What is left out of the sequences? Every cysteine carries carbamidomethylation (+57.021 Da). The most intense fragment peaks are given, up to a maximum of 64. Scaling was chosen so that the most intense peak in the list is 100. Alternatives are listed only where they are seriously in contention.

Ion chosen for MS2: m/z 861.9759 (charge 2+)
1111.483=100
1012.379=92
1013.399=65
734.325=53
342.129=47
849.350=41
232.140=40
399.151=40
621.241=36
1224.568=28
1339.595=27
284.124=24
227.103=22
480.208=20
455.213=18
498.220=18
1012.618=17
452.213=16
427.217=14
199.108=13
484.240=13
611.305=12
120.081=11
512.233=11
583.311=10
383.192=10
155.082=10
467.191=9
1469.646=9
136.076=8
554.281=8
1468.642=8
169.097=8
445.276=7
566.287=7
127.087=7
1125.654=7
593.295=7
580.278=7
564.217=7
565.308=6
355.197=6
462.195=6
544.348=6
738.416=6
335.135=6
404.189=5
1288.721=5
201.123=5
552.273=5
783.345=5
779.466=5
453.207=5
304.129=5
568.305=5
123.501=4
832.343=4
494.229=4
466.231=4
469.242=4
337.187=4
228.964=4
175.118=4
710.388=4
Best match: ISFSYIPSGNIVGIQK (probable, 90%)
Monoisotopic mass: 1721.9352 Da; Explained intensity: 6%; Cleavages seen: 5 of 15; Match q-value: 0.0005; Measured neutral mass: 1721.937 Da
Assignments: {"imm. F": 120.081, "imm. Y": 136.076, "y_4": 445.276, "y_11": 1125.654, "b_5-18": 580.278, "y_5": 544.348, "y_12": 1288.721, "b_2": 201.123}
Likely also present: VGPEDIVYDLGCGDGR, charge 2, m/z 861.39; its peaks: y_1 175.118, y_2 232.140, b_4 383.192, y_4 404.189, b_5 498.220, y_5 564.217, b_6 611.305, y_6 621.241, y_7 734.325, y_8 849.350, y_10 1111.483, y_11 1224.568, y_12 1339.595, y_13 1468.642

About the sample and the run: Sample conditions: organism: Metallosphaera javensis; material: whole cells; treatment: none (host monoculture). Cleaved with trypsin. The fragmentation method was HCD, and the measurements were made on Orbitrap Exploris 480.